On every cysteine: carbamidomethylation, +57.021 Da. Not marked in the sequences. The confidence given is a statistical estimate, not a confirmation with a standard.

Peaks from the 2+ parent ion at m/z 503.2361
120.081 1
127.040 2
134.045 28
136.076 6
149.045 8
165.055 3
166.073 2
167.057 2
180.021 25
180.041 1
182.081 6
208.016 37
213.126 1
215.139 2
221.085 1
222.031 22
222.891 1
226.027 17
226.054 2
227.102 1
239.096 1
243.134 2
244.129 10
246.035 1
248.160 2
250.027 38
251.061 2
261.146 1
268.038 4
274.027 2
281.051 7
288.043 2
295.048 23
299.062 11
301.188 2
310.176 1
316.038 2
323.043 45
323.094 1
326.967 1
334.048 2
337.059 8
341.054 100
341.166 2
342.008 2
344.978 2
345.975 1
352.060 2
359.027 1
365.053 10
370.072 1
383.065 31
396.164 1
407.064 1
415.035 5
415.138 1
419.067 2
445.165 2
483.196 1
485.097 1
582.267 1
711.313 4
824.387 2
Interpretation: NSGHSVELY
Match confidence: 0.70
Other candidates: n/a
Fragment matches:
ion	m/z
y1	182.081
imm Y	136.076
b7	711.313
b8	824.387
b4	396.164
b6	582.267
b5	483.196

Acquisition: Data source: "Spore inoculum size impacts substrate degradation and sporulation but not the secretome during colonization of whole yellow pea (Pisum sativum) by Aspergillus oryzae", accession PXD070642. Species in the dataset: Lathyrus oleraceus and Aspergillus oryzae RIB40. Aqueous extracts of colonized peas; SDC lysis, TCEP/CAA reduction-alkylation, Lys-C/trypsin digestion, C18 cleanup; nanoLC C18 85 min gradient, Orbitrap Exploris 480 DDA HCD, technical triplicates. Conditions of this sample: material: aqueous extract of colonized pea; time: 7 days; medium: whole yellow pea (solid-state fermentation). The protein sample was treated with trypsin for digestion. Acquisition instrument: Orbitrap Exploris 480.